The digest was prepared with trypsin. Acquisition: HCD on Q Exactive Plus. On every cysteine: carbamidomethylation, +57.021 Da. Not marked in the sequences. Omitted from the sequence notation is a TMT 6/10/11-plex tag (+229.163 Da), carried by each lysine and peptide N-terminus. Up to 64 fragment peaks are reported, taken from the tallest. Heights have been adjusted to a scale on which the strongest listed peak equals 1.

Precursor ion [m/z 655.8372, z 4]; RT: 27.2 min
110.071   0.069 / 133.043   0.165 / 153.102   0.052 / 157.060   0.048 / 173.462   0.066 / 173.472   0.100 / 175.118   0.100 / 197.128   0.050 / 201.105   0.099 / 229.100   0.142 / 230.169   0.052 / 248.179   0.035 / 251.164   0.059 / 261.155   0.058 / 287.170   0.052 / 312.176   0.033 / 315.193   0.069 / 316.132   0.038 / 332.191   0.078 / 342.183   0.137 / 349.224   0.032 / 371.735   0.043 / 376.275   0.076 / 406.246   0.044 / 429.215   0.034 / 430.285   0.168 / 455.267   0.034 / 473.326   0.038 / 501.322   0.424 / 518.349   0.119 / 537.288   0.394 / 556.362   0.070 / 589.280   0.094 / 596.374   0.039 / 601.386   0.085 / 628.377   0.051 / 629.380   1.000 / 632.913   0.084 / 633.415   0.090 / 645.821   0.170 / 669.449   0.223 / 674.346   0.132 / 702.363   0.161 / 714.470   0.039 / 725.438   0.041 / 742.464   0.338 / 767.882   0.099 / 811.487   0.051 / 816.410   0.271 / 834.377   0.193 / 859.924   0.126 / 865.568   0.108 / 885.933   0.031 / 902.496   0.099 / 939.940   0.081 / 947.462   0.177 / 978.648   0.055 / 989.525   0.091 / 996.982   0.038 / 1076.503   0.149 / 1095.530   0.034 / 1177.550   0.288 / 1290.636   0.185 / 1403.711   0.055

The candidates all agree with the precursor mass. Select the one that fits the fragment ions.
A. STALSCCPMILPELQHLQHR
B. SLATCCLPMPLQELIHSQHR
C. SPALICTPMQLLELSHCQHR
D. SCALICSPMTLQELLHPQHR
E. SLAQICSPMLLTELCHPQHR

Choice E, SLAQICSPMLLTELCHPQHR.

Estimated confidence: secure
Annotation: 110.071 H immonium | 133.043 C(cam) immonium | 175.118 y1 | 201.105 internal PM-CO | 229.100 internal PM | 230.169 intact tag | 312.176 y2 | 316.132 internal SPM | 342.183 internal PML | 429.215 internal SPML | 430.285 b2 | 455.267 internal PMLL | 473.326 a3 | 501.322 b3 | 537.288 y4 | 589.280 y9²⁺ | 601.386 a4 | 629.380 b4 | 645.821 y10²⁺ | 674.346 y5 | 702.363 y11²⁺ | 714.470 a5 | 725.438 b5-NH3 | 742.464 b5 | 767.882 y12²⁺ | 816.410 y13²⁺ | 834.377 y6 | 859.924 y14²⁺ | 902.496 b6 | 939.940 y15²⁺ | 947.462 y7 | 989.525 b7 | 1076.503 y8 | 1177.550 y9 | 1290.636 y10 | 1403.711 y11